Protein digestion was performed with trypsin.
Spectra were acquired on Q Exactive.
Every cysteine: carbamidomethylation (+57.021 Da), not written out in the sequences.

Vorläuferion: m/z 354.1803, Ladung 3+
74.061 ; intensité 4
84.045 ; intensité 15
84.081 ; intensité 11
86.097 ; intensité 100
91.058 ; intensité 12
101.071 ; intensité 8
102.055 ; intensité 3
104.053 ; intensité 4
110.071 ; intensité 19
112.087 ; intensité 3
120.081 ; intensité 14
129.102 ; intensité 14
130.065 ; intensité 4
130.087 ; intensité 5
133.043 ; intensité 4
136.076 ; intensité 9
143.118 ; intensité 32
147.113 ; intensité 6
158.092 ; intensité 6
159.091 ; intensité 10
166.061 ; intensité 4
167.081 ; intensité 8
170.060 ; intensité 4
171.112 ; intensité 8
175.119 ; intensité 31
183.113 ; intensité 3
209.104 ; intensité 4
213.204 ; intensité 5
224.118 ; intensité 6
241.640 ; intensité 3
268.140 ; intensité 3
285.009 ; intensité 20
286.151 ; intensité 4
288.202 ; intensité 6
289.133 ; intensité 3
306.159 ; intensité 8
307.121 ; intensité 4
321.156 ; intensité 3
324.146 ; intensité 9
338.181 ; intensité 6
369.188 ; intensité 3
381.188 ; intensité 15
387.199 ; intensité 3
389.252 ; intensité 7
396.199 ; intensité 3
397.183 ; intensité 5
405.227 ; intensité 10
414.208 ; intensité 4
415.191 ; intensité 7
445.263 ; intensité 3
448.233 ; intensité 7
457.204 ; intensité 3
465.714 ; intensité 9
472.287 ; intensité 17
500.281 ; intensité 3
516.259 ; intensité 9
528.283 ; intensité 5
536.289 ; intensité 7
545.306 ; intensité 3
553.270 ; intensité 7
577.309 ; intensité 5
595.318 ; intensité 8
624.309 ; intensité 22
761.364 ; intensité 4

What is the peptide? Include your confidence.
IWHANTYR [90%]

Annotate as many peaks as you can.
  86.097 imm L/I
  175.119 y1
  624.309 y5
  110.071 imm H
  381.188 y6++
  159.091 imm W
  136.076 imm Y
  324.146 int. WH
  465.714 y7-NH3++
  553.270 y4
  338.181 y2
  158.092 y1-NH3
  74.061 imm T
  209.104 int. HA
  761.364 y6
  112.087 imm R-NH3
  321.156 y2-NH3

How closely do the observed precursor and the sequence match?
Error in ppm: -5.6 (calculated m/z 354.1823).

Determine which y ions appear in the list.
y1, y2, y4, y5 and y6.

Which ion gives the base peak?
Ion: imm L/I. m/z: 86.097. Corresponds to the immonium ion of leucine or isoleucine.

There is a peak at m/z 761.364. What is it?
The peak at m/z 761.364 is y6: the last 6 residues (HANTYR), charge 1+.